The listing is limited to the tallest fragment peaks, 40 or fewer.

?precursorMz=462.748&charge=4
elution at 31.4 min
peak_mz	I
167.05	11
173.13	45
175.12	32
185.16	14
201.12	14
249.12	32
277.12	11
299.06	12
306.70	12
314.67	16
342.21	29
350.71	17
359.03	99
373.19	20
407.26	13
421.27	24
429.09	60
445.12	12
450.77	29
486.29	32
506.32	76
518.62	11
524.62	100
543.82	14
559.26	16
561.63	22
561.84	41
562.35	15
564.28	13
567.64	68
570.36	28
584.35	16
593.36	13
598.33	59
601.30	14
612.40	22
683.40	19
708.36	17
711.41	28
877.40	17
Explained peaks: y1 at 175.12 | y6^2 at 350.71 | y7^2 at 407.26 | y8^2 at 450.77 | y9^2 at 486.29 | y14^3 at 524.62 | y15^3 at 567.64 | b2 at 277.12 | b7 at 877.40 | y6-17 at 683.40 | b11-18^2 at 601.30 | a2 at 249.12
Ranking:
* FELRDTDASIANALRR 0.90
Molecular formula: C78H130N26O26
Bond coverage: 7 of 15
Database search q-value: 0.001

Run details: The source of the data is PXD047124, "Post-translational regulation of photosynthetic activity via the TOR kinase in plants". The sample analysed here came from Nicotiana benthamiana. Recorded for this sample: material: leaf. Enzymatic digestion was performed using trypsin. Fragmentation by HCD; spectra measured on Q Exactive.